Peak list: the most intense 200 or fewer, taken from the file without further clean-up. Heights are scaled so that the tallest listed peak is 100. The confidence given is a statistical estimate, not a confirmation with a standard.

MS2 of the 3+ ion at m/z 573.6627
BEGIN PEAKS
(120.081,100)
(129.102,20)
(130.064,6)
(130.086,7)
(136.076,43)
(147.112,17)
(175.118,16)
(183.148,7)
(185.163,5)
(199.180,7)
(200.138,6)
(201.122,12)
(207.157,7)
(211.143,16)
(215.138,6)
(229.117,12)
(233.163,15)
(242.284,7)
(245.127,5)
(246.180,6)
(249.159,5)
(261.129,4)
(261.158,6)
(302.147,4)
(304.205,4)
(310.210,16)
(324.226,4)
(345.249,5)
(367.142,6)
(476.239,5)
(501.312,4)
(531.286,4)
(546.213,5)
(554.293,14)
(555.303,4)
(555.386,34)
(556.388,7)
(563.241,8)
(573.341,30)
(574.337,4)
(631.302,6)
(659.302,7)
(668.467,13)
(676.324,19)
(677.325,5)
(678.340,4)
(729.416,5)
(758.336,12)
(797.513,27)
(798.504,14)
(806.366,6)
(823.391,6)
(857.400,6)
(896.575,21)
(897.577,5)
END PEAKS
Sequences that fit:
* VGYENLFVELPIVVK	firm
Modifications: none
Monoisotopic mass: 1717.9655 Da
Explained intensity: 70%
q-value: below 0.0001
Protein: Eukaryotic translation initiation factor 3 subunit H (100120190, A0A7M7LLN4)
Position in protein: 171-185
Organism: Nasonia vitripennis
Observed mass: 1717.966 Da
Interpreted peaks: F immonium = 120.081 | Y immonium = 136.076 | y5 = 555.386 | y7 = 797.513 | y8 = 896.575 | a2 = 129.102 | b6 = 676.324 | y1 = 147.112 | internal LP = 211.143 | internal PIV = 310.210 | internal LF-CO = 233.163 | y6 = 668.467 | internal VE = 229.117 | internal VE-CO = 201.122 | b5 = 563.241 | internal LP-CO = 183.148 | y1-NH3 = 130.086 | b6-NH3 = 659.302 | y5 isotope = 556.388 | internal LF = 261.158 | y2 = 246.180 | b7-NH3 = 806.366 | b7 = 823.391 | y3 = 345.249 | y8 isotope = 897.577 | b6 isotope = 677.325 | b5-NH3 = 546.213 | internal LPI = 324.226 | b3-H2O = 302.147

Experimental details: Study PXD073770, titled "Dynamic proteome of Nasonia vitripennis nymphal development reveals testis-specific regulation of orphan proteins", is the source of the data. The sample under study is from Nasonia vitripennis. Protease used: trypsin. The instrument in this experiment was Q Exactive HF.